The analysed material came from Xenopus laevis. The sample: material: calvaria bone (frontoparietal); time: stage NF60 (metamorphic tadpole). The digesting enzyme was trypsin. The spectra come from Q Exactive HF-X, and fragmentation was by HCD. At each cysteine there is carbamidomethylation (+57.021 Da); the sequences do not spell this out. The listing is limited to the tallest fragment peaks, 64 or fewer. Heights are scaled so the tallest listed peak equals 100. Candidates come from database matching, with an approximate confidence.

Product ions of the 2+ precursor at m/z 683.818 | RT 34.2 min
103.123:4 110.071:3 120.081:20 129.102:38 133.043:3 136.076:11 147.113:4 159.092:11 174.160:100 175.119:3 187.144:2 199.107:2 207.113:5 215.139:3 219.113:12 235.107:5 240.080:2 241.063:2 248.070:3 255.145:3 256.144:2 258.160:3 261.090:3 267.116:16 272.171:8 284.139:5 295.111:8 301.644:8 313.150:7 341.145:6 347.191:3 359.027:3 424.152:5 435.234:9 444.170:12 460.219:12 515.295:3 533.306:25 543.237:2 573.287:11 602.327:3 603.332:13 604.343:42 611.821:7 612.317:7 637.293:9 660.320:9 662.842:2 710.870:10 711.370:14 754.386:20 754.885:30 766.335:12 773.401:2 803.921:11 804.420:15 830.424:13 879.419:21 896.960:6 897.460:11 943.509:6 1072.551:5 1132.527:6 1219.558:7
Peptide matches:
1. FSN(-17.03)GVLESDYPR (more likely than not, 70%)
Peak labels:
m/z 175.119: y1+
m/z 272.171: y2+
m/z 435.234: y3+
m/z 637.293: y5+
m/z 766.335: y6+
m/z 879.419: y7+
m/z 1132.527: y10+
m/z 1219.558: y11+
m/z 235.107: b2+
m/z 255.145: y2-NH3+
m/z 207.113: a2+
m/z 120.081: immonium F
m/z 136.076: immonium Y